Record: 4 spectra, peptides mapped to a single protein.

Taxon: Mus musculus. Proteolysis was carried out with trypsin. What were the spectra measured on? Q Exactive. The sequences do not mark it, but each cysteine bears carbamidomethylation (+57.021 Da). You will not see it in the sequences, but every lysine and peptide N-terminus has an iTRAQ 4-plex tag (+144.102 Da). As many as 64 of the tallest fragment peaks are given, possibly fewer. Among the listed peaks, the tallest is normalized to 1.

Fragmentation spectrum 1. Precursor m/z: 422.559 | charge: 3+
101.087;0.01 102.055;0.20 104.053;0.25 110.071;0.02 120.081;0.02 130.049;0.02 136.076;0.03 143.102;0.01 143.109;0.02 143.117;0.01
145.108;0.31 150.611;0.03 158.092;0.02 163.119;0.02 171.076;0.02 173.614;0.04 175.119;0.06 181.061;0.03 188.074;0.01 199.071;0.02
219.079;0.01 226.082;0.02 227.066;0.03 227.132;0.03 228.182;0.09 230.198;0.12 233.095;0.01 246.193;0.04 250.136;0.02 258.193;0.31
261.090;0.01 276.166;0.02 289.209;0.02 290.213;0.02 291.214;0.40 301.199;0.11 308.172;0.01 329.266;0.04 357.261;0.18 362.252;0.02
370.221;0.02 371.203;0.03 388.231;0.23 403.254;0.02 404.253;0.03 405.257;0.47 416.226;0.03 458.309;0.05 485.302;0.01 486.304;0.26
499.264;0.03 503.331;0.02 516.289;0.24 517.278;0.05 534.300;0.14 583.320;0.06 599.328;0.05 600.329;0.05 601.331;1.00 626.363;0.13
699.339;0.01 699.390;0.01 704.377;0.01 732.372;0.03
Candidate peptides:
1) LVEDMENK (prob. 0.99)
Fragment ions:
291.214 → y(1)
405.257 → y(2)
534.300 → y(3)
258.193 → b(1)
357.261 → b(2)
486.304 → b(3)
601.331 → b(4)
732.372 → b(5)
388.231 → y(2)-NH3
516.289 → y(3)-H2O
517.278 → y(3)-NH3
583.320 → b(4)-H2O
230.198 → a(1)
329.266 → a(2)
458.309 → a(3)
704.377 → a(5)
233.095 → ME-CO internal
261.090 → ME internal
102.055 → immonium E
104.053 → immonium M
145.108 → intact tag

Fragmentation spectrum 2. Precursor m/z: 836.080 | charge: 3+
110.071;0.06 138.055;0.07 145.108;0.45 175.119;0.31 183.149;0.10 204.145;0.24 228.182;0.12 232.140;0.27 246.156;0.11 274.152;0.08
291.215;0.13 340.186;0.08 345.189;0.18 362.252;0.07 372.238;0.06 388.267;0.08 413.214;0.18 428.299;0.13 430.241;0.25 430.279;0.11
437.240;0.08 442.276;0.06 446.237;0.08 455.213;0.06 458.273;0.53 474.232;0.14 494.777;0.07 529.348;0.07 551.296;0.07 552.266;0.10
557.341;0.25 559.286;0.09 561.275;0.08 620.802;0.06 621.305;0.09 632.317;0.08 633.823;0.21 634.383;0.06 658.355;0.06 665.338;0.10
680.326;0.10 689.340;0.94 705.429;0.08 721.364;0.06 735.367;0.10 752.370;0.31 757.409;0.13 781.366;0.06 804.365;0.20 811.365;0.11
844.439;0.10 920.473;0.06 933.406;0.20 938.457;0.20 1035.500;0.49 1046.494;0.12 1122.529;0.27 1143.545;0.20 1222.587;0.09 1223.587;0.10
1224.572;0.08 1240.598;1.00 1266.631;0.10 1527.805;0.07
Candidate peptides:
1) SPWSNKYDPPLEDGAMPSAR (prob. 0.99)
Fragment ions:
175.119 → y(1)
246.156 → y(2)
430.241 → y(4)
561.275 → y(5)
632.317 → y(6)
689.340 → y(7)
804.365 → y(8)
933.406 → y(9)
1046.494 → y(10)
1143.545 → y(11)
1240.598 → y(12)
620.802 → y(12) 2+
232.140 → b(1)
494.777 → b(6) 2+
1266.631 → b(8)
633.823 → b(8) 2+
413.214 → y(4)-NH3
1222.587 → y(12)-H2O
1122.529 → b(18)-NH3 2+
204.145 → a(1)
340.186 → PLE internal
437.240 → PPLE internal
455.213 → PLED internal
551.296 → KYD internal
552.266 → PPLED internal
665.338 → NKYD internal
757.409 → PWSNK internal
920.473 → PWSNKY internal
145.108 → intact tag
621.305 → y(12) 2+ 13C
1223.587 → y(12)-H2O 13C

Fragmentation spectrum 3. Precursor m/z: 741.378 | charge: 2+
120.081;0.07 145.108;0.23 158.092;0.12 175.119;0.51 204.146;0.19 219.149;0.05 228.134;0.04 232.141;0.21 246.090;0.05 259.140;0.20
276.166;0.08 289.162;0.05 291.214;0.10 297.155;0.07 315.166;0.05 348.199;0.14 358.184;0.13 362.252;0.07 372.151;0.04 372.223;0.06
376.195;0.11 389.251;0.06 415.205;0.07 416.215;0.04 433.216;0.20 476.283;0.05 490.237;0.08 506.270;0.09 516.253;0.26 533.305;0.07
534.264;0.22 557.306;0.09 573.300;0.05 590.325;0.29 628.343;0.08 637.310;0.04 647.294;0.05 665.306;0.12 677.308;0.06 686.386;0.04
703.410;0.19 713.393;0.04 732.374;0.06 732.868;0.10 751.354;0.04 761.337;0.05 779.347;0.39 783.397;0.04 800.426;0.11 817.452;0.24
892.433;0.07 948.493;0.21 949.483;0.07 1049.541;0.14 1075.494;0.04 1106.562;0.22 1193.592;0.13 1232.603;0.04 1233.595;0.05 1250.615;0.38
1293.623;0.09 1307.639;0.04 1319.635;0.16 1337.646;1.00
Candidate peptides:
1) SGSGTMNLGGSLTR (prob. 0.99)
Fragment ions:
175.119 → y(1)
276.166 → y(2)
389.251 → y(3)
476.283 → y(4)
533.305 → y(5)
590.325 → y(6)
703.410 → y(7)
817.452 → y(8)
948.493 → y(9)
1049.541 → y(10)
1106.562 → y(11)
1193.592 → y(12)
1250.615 → y(13)
232.141 → b(1)
289.162 → b(2)
376.195 → b(3)
433.216 → b(4)
534.264 → b(5)
665.306 → b(6)
779.347 → b(7)
892.433 → b(8)
1307.639 → b(13)
158.092 → y(1)-NH3
259.140 → y(2)-NH3
372.223 → y(3)-NH3
573.300 → y(6)-NH3
686.386 → y(7)-NH3
800.426 → y(8)-NH3
1232.603 → y(13)-H2O
1233.595 → y(13)-NH3
358.184 → b(3)-H2O
415.205 → b(4)-H2O
516.253 → b(5)-H2O
647.294 → b(6)-H2O
761.337 → b(7)-H2O
1075.494 → b(11)-H2O
204.146 → a(1)
348.199 → a(3)
506.270 → a(5)
637.310 → a(6)
751.354 → a(7)
732.374 → prec-H2O 2+
732.868 → prec-NH3 2+
228.134 → NL internal
246.090 → MN internal
315.166 → LGGS internal
145.108 → intact tag

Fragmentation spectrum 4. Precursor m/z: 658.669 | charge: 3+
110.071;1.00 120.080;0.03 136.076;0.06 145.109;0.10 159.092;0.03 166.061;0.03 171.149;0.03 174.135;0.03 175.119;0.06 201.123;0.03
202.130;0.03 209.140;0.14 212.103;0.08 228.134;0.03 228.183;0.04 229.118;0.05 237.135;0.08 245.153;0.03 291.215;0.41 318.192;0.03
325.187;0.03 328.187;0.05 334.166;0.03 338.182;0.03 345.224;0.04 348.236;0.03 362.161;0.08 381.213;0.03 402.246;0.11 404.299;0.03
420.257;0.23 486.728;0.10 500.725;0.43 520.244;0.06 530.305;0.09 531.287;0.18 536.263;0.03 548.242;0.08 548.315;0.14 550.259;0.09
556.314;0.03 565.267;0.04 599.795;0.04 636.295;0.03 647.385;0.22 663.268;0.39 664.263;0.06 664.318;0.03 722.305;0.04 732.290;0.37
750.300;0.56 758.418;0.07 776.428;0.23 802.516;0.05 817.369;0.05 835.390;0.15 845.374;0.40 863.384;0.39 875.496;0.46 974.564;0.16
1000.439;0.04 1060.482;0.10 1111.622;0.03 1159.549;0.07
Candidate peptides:
1) GCWDSIHVVEVQEK (prob. 0.99)
Fragment ions:
291.215 → y(1)
420.257 → y(2)
548.315 → y(3)
647.385 → y(4)
776.428 → y(5)
875.496 → y(6)
974.564 → y(7)
1111.622 → y(8)
556.314 → y(8) 2+
202.130 → b(1)
362.161 → b(2)
548.242 → b(3)
663.268 → b(4)
750.300 → b(5)
863.384 → b(6)
1000.439 → b(7)
500.725 → b(7) 2+
550.259 → b(8) 2+
599.795 → b(9) 2+
664.318 → b(10) 2+
402.246 → y(2)-H2O
530.305 → y(3)-H2O
531.287 → y(3)-NH3
758.418 → y(5)-H2O
732.290 → b(5)-H2O
845.374 → b(6)-H2O
174.135 → a(1)
334.166 → a(2)
520.244 → a(3)
722.305 → a(5)
835.390 → a(6)
201.123 → SI internal
209.140 → HV-CO internal
228.134 → VQ internal
229.118 → VE internal
237.135 → HV internal
328.187 → VVE internal
338.182 → SIH internal
110.071 → immonium H
159.092 → immonium W
145.109 → intact tag

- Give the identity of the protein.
  F-actin-capping protein subunit beta (Capzb, P47757).

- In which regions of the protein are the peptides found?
  SPWSNKYDPPLEDGAMPSAR (73-92), GCWDSIHVVEVQEK (146-159), SGSGTMNLGGSLTR (182-195), LVEDMENK (216-223).

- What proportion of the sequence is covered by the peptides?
  56 of the 277 residues, or 20%.